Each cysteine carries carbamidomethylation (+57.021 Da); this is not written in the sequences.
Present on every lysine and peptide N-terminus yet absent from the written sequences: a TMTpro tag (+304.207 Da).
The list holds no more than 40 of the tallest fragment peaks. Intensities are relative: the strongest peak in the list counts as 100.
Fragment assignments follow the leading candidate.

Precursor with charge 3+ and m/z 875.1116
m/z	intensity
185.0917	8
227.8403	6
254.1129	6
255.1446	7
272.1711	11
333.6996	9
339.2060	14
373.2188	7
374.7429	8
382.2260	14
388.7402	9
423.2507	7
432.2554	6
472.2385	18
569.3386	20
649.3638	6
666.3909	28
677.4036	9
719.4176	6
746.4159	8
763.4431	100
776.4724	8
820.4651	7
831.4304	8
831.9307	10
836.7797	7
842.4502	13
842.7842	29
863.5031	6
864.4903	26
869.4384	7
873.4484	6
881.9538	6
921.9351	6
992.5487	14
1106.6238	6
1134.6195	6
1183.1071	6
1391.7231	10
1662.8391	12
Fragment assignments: 272.1711 [y2 +PR], 373.2188 [y3 +T], 569.3386 [y5 +PV], 666.3909 [y6 +P], 333.6996 [y6^2], 763.4431 [y7 +P], 382.2260 [y7^2], 864.4903 [y8 +T], 992.5487 [y9 +Q], 1391.7231 [y13], 1662.8391 [y16 +PSS], 831.9307 [y16^2], 255.1446 [y2-17], 649.3638 [y6-17], 746.4159 [y7-17], 677.4036 [b3-98], 339.2060 [b3-98^2], 776.4724 [b4-98], 388.7402 [b4-98^2], 863.5031 [b5-98], 432.2554 [b5-98^2], 472.2385 [b5-18^2], 1134.6195 [b8-98], 831.4304 [b13-98^2], 881.9538 [b14-98^2], 921.9351 [b14-18^2], 842.4502 [precursor-98^3], 869.4384 [precursor-17^3], 185.0917 [internal SP], 842.7842 [precursor-98^3 13C]
Peptide: RFS[Phospho]VSPSSPSSQQTPPPVTPR [near certain]
Formula: C105[13C]7H181N30[15N]2O38P
Monoisotopic mass: 2622.3128 Da
Precursor mass error: +0.1 ppm
Cleavages seen: 9 of 20
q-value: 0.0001
Protein: Dedicator of cytokinesis protein 1 (DOCK1, Q14185)
Protein positions: 1754-1774
Neutral mass: 2622.313 Da
Order taken from the database: R1-S5, P6-S8, P9-Q12, P17-V18, P20-R21

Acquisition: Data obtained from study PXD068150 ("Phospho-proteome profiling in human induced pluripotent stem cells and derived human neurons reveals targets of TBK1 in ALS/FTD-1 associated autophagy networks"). Taxonomy: Homo sapiens. Sample conditions: method: TMTpro 18-plex, Orbitrap HCD MS2. enzyme=trypsin. These are HCD spectra.